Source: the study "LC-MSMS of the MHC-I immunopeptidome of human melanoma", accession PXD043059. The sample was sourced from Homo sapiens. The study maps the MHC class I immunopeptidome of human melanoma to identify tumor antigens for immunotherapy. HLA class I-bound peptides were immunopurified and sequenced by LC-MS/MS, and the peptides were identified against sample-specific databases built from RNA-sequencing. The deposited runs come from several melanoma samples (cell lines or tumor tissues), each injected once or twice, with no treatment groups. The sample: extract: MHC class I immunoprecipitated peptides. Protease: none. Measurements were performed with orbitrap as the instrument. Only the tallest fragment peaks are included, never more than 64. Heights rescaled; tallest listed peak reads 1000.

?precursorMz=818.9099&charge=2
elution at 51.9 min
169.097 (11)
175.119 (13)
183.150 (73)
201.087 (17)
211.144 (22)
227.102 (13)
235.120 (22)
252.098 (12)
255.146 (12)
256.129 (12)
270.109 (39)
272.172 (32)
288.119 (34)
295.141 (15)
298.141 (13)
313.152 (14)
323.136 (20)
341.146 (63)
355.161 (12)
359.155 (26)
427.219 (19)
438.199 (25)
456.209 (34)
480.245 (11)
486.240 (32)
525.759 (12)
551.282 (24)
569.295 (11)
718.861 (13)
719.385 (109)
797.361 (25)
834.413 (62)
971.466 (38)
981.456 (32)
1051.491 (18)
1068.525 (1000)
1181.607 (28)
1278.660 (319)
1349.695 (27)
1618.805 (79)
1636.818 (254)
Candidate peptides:
* EASAPIPHDGNLYPR - high
Mods: none
Formula: C72H109N21O23
Error: +2.9 ppm
Explained intensity: 90%
Protein: Syntenin-1 (SDCBP, O00560)
Precursor neutral mass: 1635.805 Da
Order not shown by the fragments: E1-A2, G10-Y13
Peak assignments: y1+ at 175.119; y2+ at 272.172; y6+ at 719.385; y7+ at 834.413; y8+ at 971.466; y8++ at 486.240; y9+ at 1068.525; y10+ at 1181.607; y11+ at 1278.660; y12+ at 1349.695; y13++ at 718.861; b2+ at 201.087; b3+ at 288.119; b4+ at 359.155; b5+ at 456.209; b6+ at 569.295; y2-NH3+ at 255.146; y9-NH3+ at 1051.491; y9-H2O++ at 525.759; b3-H2O+ at 270.109; b4-H2O+ at 341.146; b5-H2O+ at 438.199; b6-H2O+ at 551.282; prec+ at 1636.818; AP internal at 169.097; PI-CO internal at 183.150; PI internal at 211.144; PH internal at 235.120; SAP internal at 256.129